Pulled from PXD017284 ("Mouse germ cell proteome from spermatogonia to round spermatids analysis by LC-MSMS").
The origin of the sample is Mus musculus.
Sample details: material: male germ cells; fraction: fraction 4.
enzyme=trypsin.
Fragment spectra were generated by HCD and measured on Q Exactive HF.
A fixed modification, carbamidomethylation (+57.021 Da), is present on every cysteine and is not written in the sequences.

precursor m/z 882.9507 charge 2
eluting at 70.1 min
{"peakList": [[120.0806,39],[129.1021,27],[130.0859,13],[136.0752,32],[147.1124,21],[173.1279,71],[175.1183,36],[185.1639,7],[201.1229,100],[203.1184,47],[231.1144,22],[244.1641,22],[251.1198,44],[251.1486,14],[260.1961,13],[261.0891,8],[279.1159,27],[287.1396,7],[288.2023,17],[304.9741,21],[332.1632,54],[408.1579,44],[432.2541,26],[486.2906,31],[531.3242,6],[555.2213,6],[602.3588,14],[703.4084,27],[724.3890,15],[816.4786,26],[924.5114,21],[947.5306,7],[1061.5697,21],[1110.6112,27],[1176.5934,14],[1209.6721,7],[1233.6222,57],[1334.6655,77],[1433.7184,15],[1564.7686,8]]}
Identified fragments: 173.13 a2; 175.12 y1; 201.12 b2; 203.12 internal VM-CO; 231.11 internal VM; 332.16 b3; 432.25 y4; 531.32 y5; 602.36 y6; 703.41 y7; 816.48 y8; 947.53 y9; 1061.57 y10; 1176.59 y11; 1233.62 y12; 1334.67 y13; 1433.72 y14; 1564.77 y15
Proposed peptides: {"TVMVTGDNMLTAVSVAR": "99%"}
Elemental formula: C73H129N21O25S2
Calculated monoisotopic mass: 1763.8910 Da
Explained intensity: 58%
Bond coverage: 13 of 16
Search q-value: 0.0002
Source protein: Polyamine-transporting ATPase 13A3 (Atp13a3, Q5XF89)
Location: 740-756